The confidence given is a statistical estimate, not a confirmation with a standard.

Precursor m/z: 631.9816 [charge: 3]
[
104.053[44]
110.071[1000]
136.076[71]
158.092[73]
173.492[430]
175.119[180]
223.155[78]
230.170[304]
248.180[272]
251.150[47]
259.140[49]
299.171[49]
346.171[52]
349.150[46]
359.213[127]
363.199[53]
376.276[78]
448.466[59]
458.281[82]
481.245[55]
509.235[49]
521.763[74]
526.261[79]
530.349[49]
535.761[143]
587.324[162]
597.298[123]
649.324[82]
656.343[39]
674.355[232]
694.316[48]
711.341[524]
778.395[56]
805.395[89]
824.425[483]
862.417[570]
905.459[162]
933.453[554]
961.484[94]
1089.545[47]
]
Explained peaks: 104.05 = M immonium, 110.07 = H immonium, 136.08 = Y immonium, 158.09 = y1-NH3, 175.12 = y1, 223.16 = internal-HL-CO, 230.17 = whole tag, 251.15 = internal-HL, 259.14 = y2-NH3, 299.17 = internal-LNA, 346.17 = y3-NH3, 349.15 = internal-NAY, 359.21 = b1, 363.20 = y3, 458.28 = b2, 481.25 = y8^2, 509.24 = y4-NH3, 526.26 = y4, 535.76 = b8^2, 587.32 = b3, 597.30 = y5, 649.32 = b10^2, 656.34 = b4-H2O, 674.36 = b4, 694.32 = y6-NH3, 711.34 = y6, 805.40 = b5, 824.43 = y7, 862.42 = b6, 905.46 = a7, 933.45 = b7, 961.48 = y8, 1089.55 = y10
Plausible peptides:
  (tmt)-EVESMGAHLNAYSTR (prob. 99%)
Mods: a TMT 6/10/11-plex tag on the N-terminus
Mass error: -1.3 ppm
Matched intensity: 85%
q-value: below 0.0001
Species: Sus scrofa
Residues whose order the peaks leave open: S13-T14

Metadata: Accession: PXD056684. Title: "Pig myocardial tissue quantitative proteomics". The biological source of the sample is Sus scrofa domesticus. Sample conditions: strain: Large White; material: myocardial tissue. Digested with trypsin. MS instrument: Orbitrap Fusion | fragmentation: HCD.